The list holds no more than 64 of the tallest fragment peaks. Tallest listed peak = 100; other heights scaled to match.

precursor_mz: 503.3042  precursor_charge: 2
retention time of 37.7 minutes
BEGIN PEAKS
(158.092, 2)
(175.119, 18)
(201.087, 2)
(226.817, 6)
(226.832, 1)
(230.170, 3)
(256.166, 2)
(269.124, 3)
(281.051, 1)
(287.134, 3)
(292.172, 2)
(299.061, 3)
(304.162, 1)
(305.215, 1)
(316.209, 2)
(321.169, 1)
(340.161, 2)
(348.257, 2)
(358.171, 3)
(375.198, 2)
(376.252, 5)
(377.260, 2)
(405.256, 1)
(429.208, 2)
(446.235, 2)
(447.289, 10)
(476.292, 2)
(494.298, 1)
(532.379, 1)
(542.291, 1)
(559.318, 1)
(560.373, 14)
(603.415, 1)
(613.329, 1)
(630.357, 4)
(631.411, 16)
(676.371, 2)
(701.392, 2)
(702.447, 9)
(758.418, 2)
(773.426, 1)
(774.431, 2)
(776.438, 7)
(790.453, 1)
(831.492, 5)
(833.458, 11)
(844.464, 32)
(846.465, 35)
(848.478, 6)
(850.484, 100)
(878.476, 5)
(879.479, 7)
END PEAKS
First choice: [+304.2071]-AALAAER
Confidence: firm
Mods: a TMTpro tag on the N-terminus
Chemical formula: C37[13C]7H77N11[15N]2O13
Monoisotopic mass: 1004.5939 Da
Precursor error: -0.1 ppm
Explained intensity: 31%
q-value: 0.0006
Observed mass: 1004.594 Da
Order not fixed by the main ion series: none
Assigned peaks: 158.092 is y1-NH3 | 175.119 is y1 | 256.166 is internal ALA | 287.134 is y2-NH3 | 304.162 is y2 | 305.215 is tag ion | 348.257 is a1 | 358.171 is y3-NH3 | 375.198 is y3 | 376.252 is b1 | 429.208 is y4-NH3 | 446.235 is y4 | 447.289 is b2 | 494.298 is prec-H2O++ | 532.379 is a3 | 542.291 is y5-NH3 | 559.318 is y5 | 560.373 is b3 | 603.415 is a4 | 613.329 is y6-NH3 | 630.357 is y6 | 631.411 is b4 | 702.447 is b5 | 831.492 is b6

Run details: Digested with trypsin. Data acquired on Orbitrap Fusion Lumos.